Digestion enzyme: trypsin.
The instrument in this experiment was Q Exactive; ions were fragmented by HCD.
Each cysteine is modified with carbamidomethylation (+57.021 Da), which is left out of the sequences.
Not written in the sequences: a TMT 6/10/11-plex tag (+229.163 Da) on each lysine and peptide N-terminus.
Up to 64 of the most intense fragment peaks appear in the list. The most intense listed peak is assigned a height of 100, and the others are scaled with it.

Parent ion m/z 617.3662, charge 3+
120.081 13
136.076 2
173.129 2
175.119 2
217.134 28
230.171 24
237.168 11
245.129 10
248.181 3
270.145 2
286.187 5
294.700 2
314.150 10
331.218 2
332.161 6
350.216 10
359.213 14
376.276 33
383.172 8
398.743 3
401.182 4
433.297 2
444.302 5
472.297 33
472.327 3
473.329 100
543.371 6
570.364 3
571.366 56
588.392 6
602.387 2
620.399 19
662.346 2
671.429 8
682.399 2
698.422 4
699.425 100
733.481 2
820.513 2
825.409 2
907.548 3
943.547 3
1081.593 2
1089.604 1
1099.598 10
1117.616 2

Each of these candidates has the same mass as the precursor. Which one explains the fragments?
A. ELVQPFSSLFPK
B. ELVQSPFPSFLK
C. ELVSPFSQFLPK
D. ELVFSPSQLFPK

A, which is ELVQPFSSLFPK. b and y ions matched to peaks: 13 for A, 6 for B, 8 for C and 9 for D.

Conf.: 0.99
Annotated peaks: 120.081 [Imm-F], 217.134 [int. PF-CO], 230.171 [whole tag], 237.168 [y2++], 245.129 [int. PF], 314.150 [int. PFS-H2O], 331.218 [a1], 332.161 [int. PFS], 359.213 [b1], 376.276 [y1], 444.302 [a2], 472.297 [b2], 473.329 [y2], 543.371 [a3], 571.366 [b3], 602.387 [y3-H2O], 620.399 [y3], 671.429 [a4], 682.399 [b4-NH3], 699.425 [b4], 733.481 [y4], 820.513 [y5], 907.548 [y6], 943.547 [b6], 1099.598 [b8-H2O], 1117.616 [b8]